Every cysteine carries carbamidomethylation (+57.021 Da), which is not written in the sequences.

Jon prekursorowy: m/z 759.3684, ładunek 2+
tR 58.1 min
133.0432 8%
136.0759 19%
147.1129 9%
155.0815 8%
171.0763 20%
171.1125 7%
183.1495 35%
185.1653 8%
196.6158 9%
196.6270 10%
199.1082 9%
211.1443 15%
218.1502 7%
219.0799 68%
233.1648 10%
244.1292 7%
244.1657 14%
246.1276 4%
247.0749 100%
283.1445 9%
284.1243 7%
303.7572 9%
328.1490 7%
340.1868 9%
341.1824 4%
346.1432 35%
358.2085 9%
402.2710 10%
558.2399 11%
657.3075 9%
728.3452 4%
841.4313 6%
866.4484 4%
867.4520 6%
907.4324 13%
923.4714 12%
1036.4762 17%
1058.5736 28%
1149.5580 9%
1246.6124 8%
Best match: DGVPLEFECINPK (almost certain, 99%)
PTMs: only the fixed ones | Molecular formula: C67H104N16O22S | Calculated mass: 1516.7232 Da | Error: -0.6 ppm | Bond coverage: 7 of 12 | Source protein: Copine-2 (CPNE2, A0A9L0SJC9) | Protein's organism: Equus caballus | Precursor neutral mass: 1516.722 Da
Annotation:
C(cam) immonium	133.0432
y(1)	147.1129
a(3)	244.1292
y(2)	244.1657
y(3)-17	341.1824
y(3)	358.2085
y(7)	907.4324
y(8)	1036.4762
y(9)	1149.5580
y(10)	1246.6124

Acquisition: Species sampled: Equus caballus. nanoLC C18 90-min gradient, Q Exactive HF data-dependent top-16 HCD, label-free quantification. Sample conditions: material: dental pulp of cheek tooth; extract: guanidine hydrochloride extract. Cleaved with trypsin. Instrument: Q Exactive HF.